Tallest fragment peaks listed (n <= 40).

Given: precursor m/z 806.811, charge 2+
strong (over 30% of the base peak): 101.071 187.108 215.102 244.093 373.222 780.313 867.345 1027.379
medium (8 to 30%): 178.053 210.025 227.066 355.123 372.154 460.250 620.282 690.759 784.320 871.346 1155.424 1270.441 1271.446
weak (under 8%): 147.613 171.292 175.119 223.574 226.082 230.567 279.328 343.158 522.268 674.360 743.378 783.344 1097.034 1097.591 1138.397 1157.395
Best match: DVQDQC[+57.0215]SC[+57.0215]C[+57.0215]SPTR
Estimated probability: 99%
PTMs: carbamidomethylation on C6, carbamidomethylation on C8 and carbamidomethylation on C9
Bonds covered: 10 of 12
Protein match: von Willebrand factor (VWF, P04275)
Organism: Homo sapiens
Precursor neutral mass: 1611.607 Da
Order taken from the database: D1-V2, P11-T12
Ion assignments:
- 187.11: a2
- 101.07: immonium Q
- 1027.38: y8
- 373.22: y3
- 867.35: y7
- 244.09: internal QD
- 780.31: y6
- 215.10: b2
- 1271.45: y10 iso1
- 460.25: y4
- 1155.42: y9
- 1270.44: y10
- 690.76: y11-H2O 2+
- 620.28: y5
- 372.15: internal QDQ
- 175.12: y1
- 343.16: b3
- 1138.40: y9-NH3

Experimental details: Sample species: Homo sapiens. Conditions of this sample: strain: primary HUVEC; material: umbilical vein endothelial cells; mixed conditions: Rickettsia conorii infected vs LPS stimulated. Precursor fragmentation: HCD.